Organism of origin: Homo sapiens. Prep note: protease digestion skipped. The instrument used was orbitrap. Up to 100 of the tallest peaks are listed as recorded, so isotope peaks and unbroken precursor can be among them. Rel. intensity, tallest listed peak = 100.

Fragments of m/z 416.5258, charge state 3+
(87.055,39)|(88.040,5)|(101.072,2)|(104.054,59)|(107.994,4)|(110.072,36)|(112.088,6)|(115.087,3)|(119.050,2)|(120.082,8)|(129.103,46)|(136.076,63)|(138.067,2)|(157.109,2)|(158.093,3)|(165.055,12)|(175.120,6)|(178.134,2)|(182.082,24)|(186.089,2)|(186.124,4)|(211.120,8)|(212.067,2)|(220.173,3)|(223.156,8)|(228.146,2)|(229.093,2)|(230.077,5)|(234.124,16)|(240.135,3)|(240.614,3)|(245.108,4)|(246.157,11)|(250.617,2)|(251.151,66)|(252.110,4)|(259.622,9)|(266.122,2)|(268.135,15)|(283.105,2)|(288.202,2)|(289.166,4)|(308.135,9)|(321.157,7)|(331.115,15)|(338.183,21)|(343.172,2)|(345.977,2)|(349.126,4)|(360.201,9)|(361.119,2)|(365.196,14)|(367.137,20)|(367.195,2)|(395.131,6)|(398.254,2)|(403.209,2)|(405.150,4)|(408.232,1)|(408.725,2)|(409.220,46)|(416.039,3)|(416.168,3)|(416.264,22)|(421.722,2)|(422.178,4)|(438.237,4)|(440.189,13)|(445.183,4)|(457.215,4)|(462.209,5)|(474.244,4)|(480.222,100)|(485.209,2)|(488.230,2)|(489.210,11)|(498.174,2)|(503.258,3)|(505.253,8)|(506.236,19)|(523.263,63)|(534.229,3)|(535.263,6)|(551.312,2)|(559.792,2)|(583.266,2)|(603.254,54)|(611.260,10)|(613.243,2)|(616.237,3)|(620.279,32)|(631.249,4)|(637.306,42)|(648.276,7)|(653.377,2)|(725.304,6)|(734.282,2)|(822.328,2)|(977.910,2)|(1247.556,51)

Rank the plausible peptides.
LHNDMNNARY (very strong, 99%)

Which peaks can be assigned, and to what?
182.08 y1, 338.18 y2, 409.22 y3, 523.26 y4, 637.31 y5, 251.15 b2, 365.20 b3, 480.22 b4, 240.61 b4++, 611.26 b5, 725.30 b6, 321.16 y2-NH3, 505.25 y4-H2O, 506.24 y4-NH3, 620.28 y5-NH3, 462.21 b4-H2O, 822.33 b7-NH3, 223.16 a2, 583.27 a5, 1247.56 precursor, 158.09 internal-NA-CO, 186.09 internal-NA, 228.15 internal-AR, 229.09 internal-NN, 230.08 internal-ND, 252.11 internal-HN, 361.12 internal-NDM, 367.14 internal-HND, 498.17 internal-HNDM, 87.06 immonium N, 88.04 immonium D, 104.05 immonium M, 110.07 immonium H, 112.09 immonium R-NH3, 136.08 immonium Y

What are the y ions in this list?
y1, y2, y3, y4 and y5.

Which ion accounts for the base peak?
m/z 480.222 represents b4, namely the first 4 residues (LHND), charge 1+.